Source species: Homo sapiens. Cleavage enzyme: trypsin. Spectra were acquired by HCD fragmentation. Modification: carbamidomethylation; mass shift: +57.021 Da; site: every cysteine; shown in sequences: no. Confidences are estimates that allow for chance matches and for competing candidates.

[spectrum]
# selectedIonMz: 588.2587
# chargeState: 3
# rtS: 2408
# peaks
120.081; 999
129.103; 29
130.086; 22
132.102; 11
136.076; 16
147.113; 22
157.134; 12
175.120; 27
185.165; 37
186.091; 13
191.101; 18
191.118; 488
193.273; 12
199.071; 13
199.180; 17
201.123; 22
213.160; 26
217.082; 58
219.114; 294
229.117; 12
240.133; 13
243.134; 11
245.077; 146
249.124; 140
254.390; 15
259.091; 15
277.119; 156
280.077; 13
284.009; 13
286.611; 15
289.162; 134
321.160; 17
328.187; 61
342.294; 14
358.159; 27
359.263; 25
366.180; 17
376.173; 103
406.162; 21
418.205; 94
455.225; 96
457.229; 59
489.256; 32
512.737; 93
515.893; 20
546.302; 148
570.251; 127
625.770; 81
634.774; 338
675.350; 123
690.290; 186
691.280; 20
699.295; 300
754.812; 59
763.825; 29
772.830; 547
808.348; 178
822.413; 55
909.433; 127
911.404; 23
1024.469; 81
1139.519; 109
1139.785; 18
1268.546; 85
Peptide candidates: {"FAFQ[Deamidated]EDDSFEKENR": "firm"}
PTMs: deamidation on Q4 | Theoretical neutral mass: 1761.7482 Da | Share of listed intensity explained: 85% | Source protein: Mitochondrial fission regulator 2 (MTFR2, Q6P444) | Species: Homo sapiens | Precursor neutral mass: 1761.754 Da | Order not fixed by the main ion series: none
Annotated peaks:
* 120.081 = imm(F)
* 772.830 = y12^2+
* 191.118 = a2
* 634.774 = y10^2+
* 699.295 = y11^2+
* 219.114 = b2
* 690.290 = y11-H2O^2+
* 808.348 = y13^2+
* 277.119 = int(FQ[Deamidated])
* 546.302 = y4
* 245.077 = int(ED)
* 249.124 = int(FQ[Deamidated]-CO)
* 289.162 = y2
* 570.251 = y9^2+
* 909.433 = y7
* 675.350 = y5
* 455.225 = y7^2+
* 418.205 = y3
* 512.737 = y8^2+
* 1268.546 = y10
* 625.770 = y10-H2O^2+
* 1024.469 = y8
* 217.082 = int(ED-CO)
* 822.413 = y6
* 763.825 = y12-H2O^2+
* 175.120 = y1
* 406.162 = int(FQ[Deamidated]E)
* 366.180 = b3
* 259.091 = int(Q[Deamidated]E)